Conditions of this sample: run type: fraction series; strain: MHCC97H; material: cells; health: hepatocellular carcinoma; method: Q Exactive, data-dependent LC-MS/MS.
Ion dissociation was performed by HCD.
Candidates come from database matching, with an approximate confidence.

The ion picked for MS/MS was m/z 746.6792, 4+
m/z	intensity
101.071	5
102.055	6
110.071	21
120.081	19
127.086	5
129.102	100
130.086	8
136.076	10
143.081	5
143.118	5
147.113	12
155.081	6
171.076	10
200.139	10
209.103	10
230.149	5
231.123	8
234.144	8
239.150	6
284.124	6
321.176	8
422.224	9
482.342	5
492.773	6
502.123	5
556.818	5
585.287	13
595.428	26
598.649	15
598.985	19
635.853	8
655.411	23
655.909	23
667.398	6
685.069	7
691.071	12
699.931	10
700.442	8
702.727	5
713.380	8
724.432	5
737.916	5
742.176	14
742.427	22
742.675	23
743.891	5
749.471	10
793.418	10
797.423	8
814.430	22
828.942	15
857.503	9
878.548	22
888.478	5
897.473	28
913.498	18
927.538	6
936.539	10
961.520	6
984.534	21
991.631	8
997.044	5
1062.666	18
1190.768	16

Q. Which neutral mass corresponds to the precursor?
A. (m/z − 1.00728) × 4 = 2982.688 Da.

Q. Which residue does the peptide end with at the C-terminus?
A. Residue: lysine (K).

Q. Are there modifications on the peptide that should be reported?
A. None to report.

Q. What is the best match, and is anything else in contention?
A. {"VRLLLPGELAKHAVSEGTKAVTKYTSSK": 0.99}

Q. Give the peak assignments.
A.
E immonium 102.055
H immonium 110.071
b2-NH3++ 120.081
internal-PG-CO 127.086
y1-H2O 129.102
y1-NH3 130.086
Y immonium 136.076
y1 147.113
internal-PG 155.081
internal-AK 200.139
internal-HA 209.103
internal-TK 230.149
y2 234.144
b2-NH3 239.150
internal-PGE 284.124
y3 321.176
y4 422.224
b4 482.342
y9++ 492.773
y10++ 556.818
y5 585.287
b5 595.428
y17+++ 598.649
y17+++ isotope 598.985
y12++ 635.853
b12-H2O++ 655.411
b12-H2O++ isotope 655.909
b19+++ 667.398
b20+++ 691.071
b13++ 699.931
y20+++ 702.727
y6 713.380
prec-H2O++++ 742.176
prec-NH3++++ 742.427
prec-NH3++++ isotope 742.675
y14++ 743.891
b14++ 749.471
y15++ 793.418
y7 814.430
y16++ 828.942
b16++ 857.503
b8 878.548
y17++ 897.473
y8 913.498
b18-H2O++ 927.538
b18++ 936.539
y18++ 961.520
y9 984.534
b9 991.631
y19++ 997.044
b10 1062.666
b11 1190.768

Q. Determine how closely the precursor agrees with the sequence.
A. Calculated m/z: 746.6789; error: +0.4 ppm.